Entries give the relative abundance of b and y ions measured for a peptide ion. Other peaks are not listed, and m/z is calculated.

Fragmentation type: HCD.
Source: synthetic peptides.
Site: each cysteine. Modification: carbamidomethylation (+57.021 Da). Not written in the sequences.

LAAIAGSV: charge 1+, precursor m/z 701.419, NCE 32
```text
118.086(1) <y(1)>
185.128(32) <b(2)>
205.118(5) <y(2)>
256.166(100) <b(3)>
262.140(5) <y(3)>
333.177(6) <y(4)>
369.250(17) <b(4)>
440.287(5) <b(5)>
446.261(5) <y(5)>
497.308(3) <b(6)>
517.298(2) <y(6)>
584.340(2) <b(7)>
```

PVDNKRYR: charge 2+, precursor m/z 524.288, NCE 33
```text
175.119(81) <y(1)>
197.128(18) <b(2)>
312.155(16) <b(3)>
338.182(14) <y(2)>
368.714(100) <y(5) 2+>
426.228(19) <y(6) 2+>
475.762(17) <y(7) 2+>
851.448(14) <y(6)>
873.458(15) <b(7)>
```

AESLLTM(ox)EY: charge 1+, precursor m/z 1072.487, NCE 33
```text
182.081(3) <y(1)>
201.087(46) <b(2)>
288.119(100) <b(3)>
311.124(13) <y(2)>
401.203(55) <b(4)>
458.159(86) <y(3)>
514.287(14) <b(5)>
559.207(64) <y(4)>
615.335(23) <b(6)>
672.291(12) <y(5)>
762.370(7) <b(7)>
785.375(4) <y(6)>
872.407(4) <y(7)>
891.413(6) <b(8)>
```